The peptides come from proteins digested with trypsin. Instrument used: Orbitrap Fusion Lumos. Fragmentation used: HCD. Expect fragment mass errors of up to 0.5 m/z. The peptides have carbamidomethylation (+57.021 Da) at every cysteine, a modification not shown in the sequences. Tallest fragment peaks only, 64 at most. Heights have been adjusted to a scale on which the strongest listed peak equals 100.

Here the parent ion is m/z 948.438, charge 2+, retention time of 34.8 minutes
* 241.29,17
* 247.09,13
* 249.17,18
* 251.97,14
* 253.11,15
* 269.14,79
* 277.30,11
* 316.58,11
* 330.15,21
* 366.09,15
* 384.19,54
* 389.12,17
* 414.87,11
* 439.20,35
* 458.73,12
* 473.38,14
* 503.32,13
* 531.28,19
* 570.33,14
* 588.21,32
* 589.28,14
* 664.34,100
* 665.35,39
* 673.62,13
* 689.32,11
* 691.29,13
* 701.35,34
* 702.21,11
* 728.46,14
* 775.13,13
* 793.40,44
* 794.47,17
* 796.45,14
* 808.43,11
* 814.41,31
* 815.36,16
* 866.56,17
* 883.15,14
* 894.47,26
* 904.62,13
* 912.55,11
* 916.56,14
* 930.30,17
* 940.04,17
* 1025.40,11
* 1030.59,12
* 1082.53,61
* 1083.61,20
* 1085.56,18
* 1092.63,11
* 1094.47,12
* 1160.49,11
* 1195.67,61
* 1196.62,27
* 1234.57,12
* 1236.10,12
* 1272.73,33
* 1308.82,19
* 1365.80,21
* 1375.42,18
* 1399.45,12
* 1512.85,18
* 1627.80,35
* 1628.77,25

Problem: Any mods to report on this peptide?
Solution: No, none.

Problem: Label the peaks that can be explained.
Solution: 439.20 y3 +YEK, 664.34 y5 +PQ, 793.40 y6 +E, 894.47 y7 +T, 1025.40 y8 +M, 1082.53 y9 +G, 1195.67 y10 +I, 1308.82 y11 +I, 1365.80 y12 +G, 1512.85 y13 +F, 1627.80 y14 +D, 883.15 y15(2+) +H, 269.14 b2 +MH, 384.19 b3 +D, 531.28 b4 +F, 588.21 b5 +G, 701.35 b6 +I, 814.41 b7 +I, 366.09 b3-18, 570.33 b5-18, 796.45 b7-18, 1085.56 b10-18, 241.29 a2, 503.32 a4, 589.28 b5 M+1, 665.35 y5 M+1, 702.21 b6 M+1, 794.47 y6 M+1, 815.36 b7 M+1, 1083.61 y9 M+1, 1196.62 y10 M+1, 1628.77 y14 M+1

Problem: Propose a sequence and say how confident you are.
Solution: MHDFGIIGMTEPQYEK
How sure: 0.99

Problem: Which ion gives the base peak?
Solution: That's y5 at m/z 664.34, in other words the last 5 residues (PQYEK), charge 1+.